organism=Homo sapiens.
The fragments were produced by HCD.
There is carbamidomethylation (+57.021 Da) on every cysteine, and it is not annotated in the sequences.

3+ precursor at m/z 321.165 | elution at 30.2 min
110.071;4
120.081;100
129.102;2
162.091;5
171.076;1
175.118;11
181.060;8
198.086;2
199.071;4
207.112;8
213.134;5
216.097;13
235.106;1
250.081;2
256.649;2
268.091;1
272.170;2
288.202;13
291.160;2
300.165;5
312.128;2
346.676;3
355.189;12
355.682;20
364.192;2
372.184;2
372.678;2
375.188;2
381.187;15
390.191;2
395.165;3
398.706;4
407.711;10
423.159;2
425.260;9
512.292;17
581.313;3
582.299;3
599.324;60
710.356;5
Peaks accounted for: 110.071 is imm H | 120.081 is imm F | 175.118 is y1 | 198.086 is int. SQ-H2O | 207.112 is a2 | 213.134 is y3++ | 216.097 is int. SQ | 235.106 is b2 | 256.649 is y4++ | 288.202 is y2 | 291.160 is y5-H2O++ | 300.165 is y5++ | 312.128 is int. SSH | 355.189 is y6-H2O++ | 355.682 is y6-NH3++ | 364.192 is y6++ | 398.706 is y7-H2O++ | 407.711 is y7++ | 425.260 is y3 | 512.292 is y4 | 581.313 is y5-H2O | 582.299 is y5-NH3 | 599.324 is y5 | 710.356 is y6-NH3
Rank 1: FSQSSHLR
Assignment confidence: almost certain
Alternative assignments: none in contention
Mods: none
Chemical formula: C41H64N14O13
Explained intensity: 85%
Order not shown by the fragments: none